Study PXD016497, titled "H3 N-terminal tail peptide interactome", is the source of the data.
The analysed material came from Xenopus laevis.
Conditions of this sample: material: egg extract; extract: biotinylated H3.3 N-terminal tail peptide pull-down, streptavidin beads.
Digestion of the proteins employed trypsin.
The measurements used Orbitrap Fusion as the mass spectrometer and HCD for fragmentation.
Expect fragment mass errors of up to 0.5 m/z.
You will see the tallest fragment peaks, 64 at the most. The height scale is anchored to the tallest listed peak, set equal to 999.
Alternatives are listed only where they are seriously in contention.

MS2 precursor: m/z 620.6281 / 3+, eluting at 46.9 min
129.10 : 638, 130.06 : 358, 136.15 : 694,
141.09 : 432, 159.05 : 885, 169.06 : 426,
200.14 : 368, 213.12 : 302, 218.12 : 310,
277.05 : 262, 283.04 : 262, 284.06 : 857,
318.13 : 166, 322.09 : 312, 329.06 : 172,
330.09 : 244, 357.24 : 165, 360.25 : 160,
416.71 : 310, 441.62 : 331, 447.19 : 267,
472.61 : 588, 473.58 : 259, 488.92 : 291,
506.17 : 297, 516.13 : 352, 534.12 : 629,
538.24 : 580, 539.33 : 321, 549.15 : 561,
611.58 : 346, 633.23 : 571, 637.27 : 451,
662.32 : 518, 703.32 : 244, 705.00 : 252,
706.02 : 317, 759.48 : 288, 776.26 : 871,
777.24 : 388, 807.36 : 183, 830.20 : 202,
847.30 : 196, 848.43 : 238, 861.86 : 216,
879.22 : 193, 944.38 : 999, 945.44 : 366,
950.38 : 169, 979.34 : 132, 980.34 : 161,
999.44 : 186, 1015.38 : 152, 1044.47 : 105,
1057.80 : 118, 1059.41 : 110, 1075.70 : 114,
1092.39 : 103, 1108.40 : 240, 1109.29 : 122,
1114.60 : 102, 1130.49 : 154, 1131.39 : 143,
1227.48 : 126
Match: SVEM[Oxidation]AVPADPANLDSEAK
Assignment confidence: very strong
Theoretical neutral mass: 1858.8619 Da; Bond coverage: 10 of 17; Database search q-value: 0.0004; Protein match: acetyl-CoA carboxylase (LOC108715603, A0A1L8HZX3); Location: 2071-2088; Neutral mass: 1858.862 Da
Peak identities: y9 = 944.38; a2 = 159.05; y7 = 776.26; y1-18 = 129.10; b5 = 534.12; y9^2+ = 472.61; b6 = 633.23; y5 = 549.15; y6 = 662.32; y7 isotope = 777.24; y2-18 = 200.14; y9 isotope = 945.44; b5-18 = 516.13; y2 = 218.12; a5 = 506.17; y3-17 = 330.09; b17-18^2+ = 848.43; y8 = 847.30; y3-18 = 329.06; y11 = 1130.49; y12 = 1227.48; y10 = 1059.41